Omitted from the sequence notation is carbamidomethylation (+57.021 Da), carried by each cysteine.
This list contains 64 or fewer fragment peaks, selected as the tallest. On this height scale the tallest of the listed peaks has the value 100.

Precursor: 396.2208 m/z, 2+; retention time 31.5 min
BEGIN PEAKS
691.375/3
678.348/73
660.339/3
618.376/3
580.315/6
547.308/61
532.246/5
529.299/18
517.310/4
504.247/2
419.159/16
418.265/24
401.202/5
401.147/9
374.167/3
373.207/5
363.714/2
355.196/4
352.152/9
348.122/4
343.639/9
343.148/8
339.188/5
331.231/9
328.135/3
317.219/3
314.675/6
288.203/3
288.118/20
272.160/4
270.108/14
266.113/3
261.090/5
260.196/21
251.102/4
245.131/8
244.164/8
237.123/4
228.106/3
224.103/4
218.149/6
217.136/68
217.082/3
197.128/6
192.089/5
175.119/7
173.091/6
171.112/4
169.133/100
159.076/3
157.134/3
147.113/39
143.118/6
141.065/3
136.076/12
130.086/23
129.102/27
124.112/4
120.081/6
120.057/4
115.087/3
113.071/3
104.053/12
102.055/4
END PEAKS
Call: LMESAIK
Assignment confidence: 99%
Modified residues: none | Elemental formula: C34H62N8O11S | Calculated mass: 790.4259 Da | Precursor error: +1.5 ppm | Explained intensity: 62% | Neutral mass: 790.427 Da | Residues the ladder does not order: none
What each peak is:
102.055	imm E
104.053	imm M
129.102	y(1)-18
130.086	y(1)-17
141.065	int(SA-18)
147.113	y(1)
159.076	int(SA)
217.082	int(ES)
217.136	a(2)
245.131	b(2)
260.196	y(2)
261.090	int(ME)
270.108	int(ESA-18)
272.160	int(SAI)
288.118	int(ESA)
331.231	y(3)
348.122	int(MES)
401.202	int(ESAI)
418.265	y(4)
419.159	int(MESA)
504.247	a(5)
529.299	y(5)-18
532.246	b(5)
547.308	y(5)
660.339	y(6)-18
678.348	y(6)

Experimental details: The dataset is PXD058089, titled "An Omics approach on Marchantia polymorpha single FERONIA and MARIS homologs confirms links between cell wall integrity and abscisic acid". Source organism: Marchantia polymorpha. The sample: run type: fraction series; material: thallus with rhizoids; pooled conditions: Tak-1, Tak-2, Mpfer-1, Mpmri-1; extract: strong cation exchange fractionation; fraction: SCX fraction 5. Enzyme used for proteolysis: trypsin. The peptide ions were fragmented by HCD; the mass spectrometer was Q Exactive Plus.